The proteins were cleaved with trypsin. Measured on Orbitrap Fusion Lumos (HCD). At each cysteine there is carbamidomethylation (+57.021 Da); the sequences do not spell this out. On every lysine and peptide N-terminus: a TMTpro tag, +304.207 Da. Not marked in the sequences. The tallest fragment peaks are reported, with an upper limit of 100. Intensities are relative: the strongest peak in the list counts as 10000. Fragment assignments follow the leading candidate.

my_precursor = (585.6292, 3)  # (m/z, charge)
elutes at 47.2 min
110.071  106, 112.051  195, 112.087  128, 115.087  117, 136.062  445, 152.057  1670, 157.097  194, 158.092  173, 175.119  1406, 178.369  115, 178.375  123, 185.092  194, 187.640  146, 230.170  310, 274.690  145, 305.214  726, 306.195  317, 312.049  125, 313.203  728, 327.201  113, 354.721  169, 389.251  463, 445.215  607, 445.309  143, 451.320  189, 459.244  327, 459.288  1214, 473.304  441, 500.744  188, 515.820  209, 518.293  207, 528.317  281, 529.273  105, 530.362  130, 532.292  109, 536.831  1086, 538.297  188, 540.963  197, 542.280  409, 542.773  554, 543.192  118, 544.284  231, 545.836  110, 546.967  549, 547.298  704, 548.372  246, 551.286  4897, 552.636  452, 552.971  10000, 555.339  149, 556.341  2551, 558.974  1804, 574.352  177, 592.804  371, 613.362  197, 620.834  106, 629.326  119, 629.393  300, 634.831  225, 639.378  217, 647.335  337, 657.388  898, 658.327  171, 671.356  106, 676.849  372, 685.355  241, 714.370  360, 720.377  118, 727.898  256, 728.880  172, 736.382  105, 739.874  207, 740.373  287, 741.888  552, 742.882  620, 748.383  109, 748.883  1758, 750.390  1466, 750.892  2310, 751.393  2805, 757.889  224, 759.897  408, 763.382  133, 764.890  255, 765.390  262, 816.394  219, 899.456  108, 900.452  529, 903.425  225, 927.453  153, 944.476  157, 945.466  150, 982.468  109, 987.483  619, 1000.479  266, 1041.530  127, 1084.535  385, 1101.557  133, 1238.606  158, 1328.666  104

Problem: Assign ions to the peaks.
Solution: {"prec-H3PO4+++": 552.971, "y10++": 551.286, "b3-H3PO4": 556.341, "y1": 175.119, "cleaved tag": 305.214, "y9-NH3": 987.483, "y10-NH3++": 542.773, "y8-NH3": 900.452, "y3": 389.251, "b2": 473.304, "y10-H2O++": 542.280, "y10-NH3": 1084.535, "y11-H3PO4++": 592.804, "y5": 647.335, "y8++": 459.244, "b11-H3PO4++": 685.355, "b10-H3PO4++": 634.831, "y4": 518.293, "internal PS": 185.092, "internal PS-CO": 157.097, "y1-NH3": 158.092, "a2": 445.309, "y10": 1101.557, "Imm-R-NH3": 112.087, "y5-H2O": 629.326}

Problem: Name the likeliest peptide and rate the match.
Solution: PAT[Phospho]PSGGREETLR - 99%

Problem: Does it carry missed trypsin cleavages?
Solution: The sequence shows 1: after R8.

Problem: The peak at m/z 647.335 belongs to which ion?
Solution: m/z 647.335 is assigned as y5, that is, the last 5 residues (EETLR), charge 1+.

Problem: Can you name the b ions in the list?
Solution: b2.